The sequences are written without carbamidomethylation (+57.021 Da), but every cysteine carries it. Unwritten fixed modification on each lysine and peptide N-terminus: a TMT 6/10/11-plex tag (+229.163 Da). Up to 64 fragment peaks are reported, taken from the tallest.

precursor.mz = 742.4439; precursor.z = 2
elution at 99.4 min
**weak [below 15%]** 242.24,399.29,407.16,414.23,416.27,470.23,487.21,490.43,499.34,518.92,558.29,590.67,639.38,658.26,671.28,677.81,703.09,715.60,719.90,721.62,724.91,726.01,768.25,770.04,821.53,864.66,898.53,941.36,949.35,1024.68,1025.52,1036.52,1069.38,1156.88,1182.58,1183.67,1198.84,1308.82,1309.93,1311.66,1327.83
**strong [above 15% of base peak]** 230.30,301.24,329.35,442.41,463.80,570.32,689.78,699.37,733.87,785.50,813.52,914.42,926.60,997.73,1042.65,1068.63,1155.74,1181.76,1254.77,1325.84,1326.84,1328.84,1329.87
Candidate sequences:
* VLQENLAALQR | 0.99
Molecular formula: C62[13C]4H115N18[15N]O19
Precursor mass error: +0.8 ppm
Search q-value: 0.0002
Protein match: Uncharacterized protein (PAPYR_440, A0ABQ8UXI1)
Precursor neutral mass: 1482.873 Da
Order taken from the database: none
Peak identities: a1 at 301.24; b1 at 329.35; y3-NH3 at 399.29; a2 at 414.23; y3 at 416.27; b2 at 442.41; y4-NH3 at 470.23; y4 at 487.21; y5 at 558.29; b3 at 570.32; b4 at 699.37; parent-H2O 2+ at 733.87; y7 at 785.50; b5 at 813.52; a6 at 898.53; y8 at 914.42; b6 at 926.60; b7 at 997.73; y9-H2O at 1024.68; y9-NH3 at 1025.52; y9 at 1042.65; b8 at 1068.63; y10 at 1155.74; y10 isotope at 1156.88; b9 at 1181.76; b9 isotope at 1182.58; b10 at 1309.93

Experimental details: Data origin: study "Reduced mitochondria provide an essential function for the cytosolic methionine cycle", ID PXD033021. The sample under study is from Paratrimastix pyriformis. Protease for the digest: trypsin. Fragmentation was carried out by CID, with Orbitrap Fusion as the instrument. Low-resolution MS/MS; allow 0.5 m/z on fragment masses.